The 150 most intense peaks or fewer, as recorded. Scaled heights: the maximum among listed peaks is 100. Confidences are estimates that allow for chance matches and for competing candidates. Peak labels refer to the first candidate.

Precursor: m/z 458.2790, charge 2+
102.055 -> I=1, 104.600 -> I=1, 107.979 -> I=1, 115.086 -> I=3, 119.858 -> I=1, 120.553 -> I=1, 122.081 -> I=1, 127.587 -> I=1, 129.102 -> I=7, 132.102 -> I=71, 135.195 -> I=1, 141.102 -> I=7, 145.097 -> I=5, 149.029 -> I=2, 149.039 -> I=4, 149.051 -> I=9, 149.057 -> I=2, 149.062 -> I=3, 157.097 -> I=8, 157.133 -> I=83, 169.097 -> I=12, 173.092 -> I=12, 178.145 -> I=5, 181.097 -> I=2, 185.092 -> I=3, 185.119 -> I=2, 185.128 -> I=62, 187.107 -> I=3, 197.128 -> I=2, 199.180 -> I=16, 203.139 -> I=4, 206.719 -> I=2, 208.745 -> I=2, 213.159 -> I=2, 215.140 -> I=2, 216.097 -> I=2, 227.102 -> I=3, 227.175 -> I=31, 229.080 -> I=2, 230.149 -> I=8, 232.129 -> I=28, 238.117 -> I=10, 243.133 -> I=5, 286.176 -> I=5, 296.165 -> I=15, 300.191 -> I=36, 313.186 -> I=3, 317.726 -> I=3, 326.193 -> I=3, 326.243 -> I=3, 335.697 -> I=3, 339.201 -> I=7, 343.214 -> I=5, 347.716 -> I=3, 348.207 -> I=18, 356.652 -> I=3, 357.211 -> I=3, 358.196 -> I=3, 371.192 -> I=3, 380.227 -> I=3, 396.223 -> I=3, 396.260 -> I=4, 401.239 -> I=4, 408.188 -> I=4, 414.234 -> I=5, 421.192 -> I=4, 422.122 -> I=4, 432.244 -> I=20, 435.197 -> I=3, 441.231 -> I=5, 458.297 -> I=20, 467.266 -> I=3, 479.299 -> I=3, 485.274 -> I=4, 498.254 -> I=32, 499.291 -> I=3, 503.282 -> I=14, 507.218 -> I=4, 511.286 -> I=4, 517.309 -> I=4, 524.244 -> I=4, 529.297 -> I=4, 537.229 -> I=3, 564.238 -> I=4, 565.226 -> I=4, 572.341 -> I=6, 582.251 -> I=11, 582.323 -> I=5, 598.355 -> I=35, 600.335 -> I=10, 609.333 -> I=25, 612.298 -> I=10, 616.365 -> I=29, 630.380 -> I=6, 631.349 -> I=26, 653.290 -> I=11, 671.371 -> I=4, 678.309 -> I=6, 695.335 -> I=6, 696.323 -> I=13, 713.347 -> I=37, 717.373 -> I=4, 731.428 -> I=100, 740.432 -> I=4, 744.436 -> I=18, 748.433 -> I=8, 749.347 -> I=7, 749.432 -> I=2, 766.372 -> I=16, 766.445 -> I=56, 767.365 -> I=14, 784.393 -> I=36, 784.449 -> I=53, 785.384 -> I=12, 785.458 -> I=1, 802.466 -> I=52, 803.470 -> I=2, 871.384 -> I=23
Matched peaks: 132.102 (y1), 203.139 (y2), 300.191 (y3), 401.239 (y4), 630.380 (y6), 731.428 (y7), 802.466 (y8), 185.128 (b2), 286.176 (b3), 616.365 (b6), 357.211 (b7++), 784.449 (b8), 396.260 (b4-H2O), 598.355 (b6-H2O), 348.207 (b7-H2O++), 766.445 (b8-H2O), 157.133 (a2), 141.102 (int PA-CO), 145.097 (int AT-CO), 169.097 (int PA), 173.092 (int AT), 230.149 (int TK), 371.192 (int TTPA), 432.244 (int TKTT), 785.458 (b8 13C), 803.470 (y8 13C)
Best match: LATKTTPAL (0.99)
Modified residues: none | Molecular formula: C41H74N10O13 | Monoisotopic mass: 914.5437 Da | Precursor error: -0.3 ppm | Explained intensity: 50%

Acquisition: Origin (species): Homo sapiens. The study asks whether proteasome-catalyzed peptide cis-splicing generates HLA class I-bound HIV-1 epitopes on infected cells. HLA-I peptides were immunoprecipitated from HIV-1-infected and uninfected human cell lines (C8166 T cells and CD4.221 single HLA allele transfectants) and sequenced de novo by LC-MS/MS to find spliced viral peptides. Experimental condition: strain: CD4.221 HLA-C*03:03 transfectant; material: B cell line cells; treatment: HIV-1 NL4-3 infection; extract: HLA class I-bound peptides (W6/32 immunoprecipitation). No protease was added before measurement. Analysis was carried out on Orbitrap Fusion Lumos.